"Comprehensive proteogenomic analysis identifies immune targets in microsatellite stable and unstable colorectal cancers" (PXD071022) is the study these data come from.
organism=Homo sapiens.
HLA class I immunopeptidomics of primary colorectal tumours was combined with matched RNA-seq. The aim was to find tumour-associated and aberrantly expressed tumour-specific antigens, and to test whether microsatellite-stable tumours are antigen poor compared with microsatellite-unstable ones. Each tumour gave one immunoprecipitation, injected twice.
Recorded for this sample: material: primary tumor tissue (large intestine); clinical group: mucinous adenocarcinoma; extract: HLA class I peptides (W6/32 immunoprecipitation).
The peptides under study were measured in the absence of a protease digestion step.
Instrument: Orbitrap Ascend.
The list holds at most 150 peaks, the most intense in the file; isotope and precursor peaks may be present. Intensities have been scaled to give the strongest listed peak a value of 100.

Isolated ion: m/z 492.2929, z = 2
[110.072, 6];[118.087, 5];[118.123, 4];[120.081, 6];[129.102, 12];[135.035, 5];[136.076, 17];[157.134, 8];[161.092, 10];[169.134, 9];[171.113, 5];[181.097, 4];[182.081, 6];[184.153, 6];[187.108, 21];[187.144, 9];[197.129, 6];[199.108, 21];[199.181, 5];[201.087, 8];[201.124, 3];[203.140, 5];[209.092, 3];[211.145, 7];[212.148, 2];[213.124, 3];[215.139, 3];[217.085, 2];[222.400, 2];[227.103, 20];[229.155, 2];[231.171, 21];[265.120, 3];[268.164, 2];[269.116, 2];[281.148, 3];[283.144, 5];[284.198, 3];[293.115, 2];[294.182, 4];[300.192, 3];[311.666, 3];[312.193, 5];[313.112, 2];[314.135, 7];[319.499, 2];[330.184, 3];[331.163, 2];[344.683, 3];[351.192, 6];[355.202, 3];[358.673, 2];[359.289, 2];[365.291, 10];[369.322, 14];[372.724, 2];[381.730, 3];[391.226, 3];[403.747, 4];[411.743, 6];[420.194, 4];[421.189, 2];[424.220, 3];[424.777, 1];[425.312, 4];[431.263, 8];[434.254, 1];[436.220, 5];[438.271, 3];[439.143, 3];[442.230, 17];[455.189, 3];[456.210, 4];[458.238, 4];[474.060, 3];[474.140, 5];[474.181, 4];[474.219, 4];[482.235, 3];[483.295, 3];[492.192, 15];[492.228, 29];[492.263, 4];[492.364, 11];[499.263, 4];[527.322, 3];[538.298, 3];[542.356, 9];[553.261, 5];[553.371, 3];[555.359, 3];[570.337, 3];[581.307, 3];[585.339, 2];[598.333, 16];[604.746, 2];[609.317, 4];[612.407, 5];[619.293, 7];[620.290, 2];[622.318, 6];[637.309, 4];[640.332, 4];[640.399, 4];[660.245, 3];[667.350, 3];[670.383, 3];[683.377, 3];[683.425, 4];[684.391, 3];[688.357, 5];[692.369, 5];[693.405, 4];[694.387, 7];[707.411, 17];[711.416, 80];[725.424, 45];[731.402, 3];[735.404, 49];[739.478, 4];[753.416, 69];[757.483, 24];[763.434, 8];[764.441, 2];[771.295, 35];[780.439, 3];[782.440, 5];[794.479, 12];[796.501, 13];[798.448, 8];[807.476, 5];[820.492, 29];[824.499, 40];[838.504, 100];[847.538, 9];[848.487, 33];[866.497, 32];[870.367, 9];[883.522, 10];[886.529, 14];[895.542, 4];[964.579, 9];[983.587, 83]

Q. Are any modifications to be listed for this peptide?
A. No, none.

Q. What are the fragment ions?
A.
* 118.087 = y1
* 231.171 = y2
* 542.356 = y5
* 757.483 = y7
* 886.529 = y8
* 227.103 = b2
* 314.135 = b3
* 442.230 = b4
* 640.332 = b6
* 753.416 = b7
* 866.497 = b8
* 739.478 = y7-H2O
* 209.092 = b2-H2O
* 424.220 = b4-H2O
* 622.318 = b6-H2O
* 311.666 = b6-H2O 2+
* 735.404 = b7-H2O
* 848.487 = b8-H2O
* 199.108 = a2
* 725.424 = a7
* 838.504 = a8
* 294.182 = int(PTI-H2O)
* 312.193 = int(PTI)

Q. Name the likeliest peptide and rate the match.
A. PESKPTILV
Match probability: 99%
Runners-up: nothing close